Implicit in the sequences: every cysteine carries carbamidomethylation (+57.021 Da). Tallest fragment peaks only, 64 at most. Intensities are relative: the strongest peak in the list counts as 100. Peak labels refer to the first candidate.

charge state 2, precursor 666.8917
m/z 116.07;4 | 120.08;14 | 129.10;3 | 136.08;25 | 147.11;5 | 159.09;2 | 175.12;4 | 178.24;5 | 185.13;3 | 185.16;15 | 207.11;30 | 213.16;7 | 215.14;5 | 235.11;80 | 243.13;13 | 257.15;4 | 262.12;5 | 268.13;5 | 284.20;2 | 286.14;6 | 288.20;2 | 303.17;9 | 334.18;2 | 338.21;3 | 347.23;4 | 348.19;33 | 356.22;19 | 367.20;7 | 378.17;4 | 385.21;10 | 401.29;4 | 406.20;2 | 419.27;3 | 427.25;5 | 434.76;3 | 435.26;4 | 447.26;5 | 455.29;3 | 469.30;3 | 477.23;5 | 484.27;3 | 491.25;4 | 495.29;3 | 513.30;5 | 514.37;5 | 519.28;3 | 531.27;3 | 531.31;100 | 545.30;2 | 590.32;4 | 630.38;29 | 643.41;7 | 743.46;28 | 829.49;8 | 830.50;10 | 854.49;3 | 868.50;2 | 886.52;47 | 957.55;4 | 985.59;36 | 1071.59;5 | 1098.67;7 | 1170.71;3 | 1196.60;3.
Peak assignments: y5 at 531.31, b2 at 235.11, y8 at 886.52, y9 at 985.59, b3 at 348.19, a2 at 207.11, y6 at 630.38, y7 at 743.46, immonium Y at 136.08, IVE(+14.02) internal at 356.22, IV-CO internal at 185.16, VE(+14.02) internal at 243.13, VPST internal at 385.21, y10 at 1098.67, IV internal at 213.16, PST internal at 286.14, VE(+14.02)-CO internal at 215.14, y5-H2O at 513.30, y1 at 147.11, PST-H2O internal at 268.13, b4 at 447.26, AIVE(+14.02) internal at 427.25, E(+14.02)L internal at 257.15, y3 at 347.23, b5 at 590.32, a4 at 419.27, VE(+14.02)LV internal at 455.29, AI internal at 185.13, y1-H2O at 129.10, IVE(+14.02)L internal at 469.30, y8-H2O²⁺ at 434.76, IVE(+14.02)-H2O internal at 338.21, y8-H2O at 868.50, AIV internal at 284.20
Ranked matches:
  YAIVE(+14.02)LVPSTVK 0.45
  YAIVE(+14.02)IVPSTVK 0.45
Neutral mass: 1331.769 Da

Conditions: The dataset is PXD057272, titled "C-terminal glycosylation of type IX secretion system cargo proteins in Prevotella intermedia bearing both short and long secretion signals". Source organism: Prevotella intermedia ATCC 25611 = DSM 20706. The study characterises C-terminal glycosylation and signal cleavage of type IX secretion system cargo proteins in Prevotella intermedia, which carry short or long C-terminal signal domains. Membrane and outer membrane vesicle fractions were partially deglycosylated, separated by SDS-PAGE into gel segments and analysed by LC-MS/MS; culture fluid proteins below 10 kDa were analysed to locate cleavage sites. The sample: strain: ATCC 25611; medium: brain-heart infusion and tryptic soy broth with hemin, vitamin K and cysteine; time: 24 h growth. The enzyme used for digestion was trypsin. Fragmentation: HCD; instrument: Orbitrap Fusion Lumos.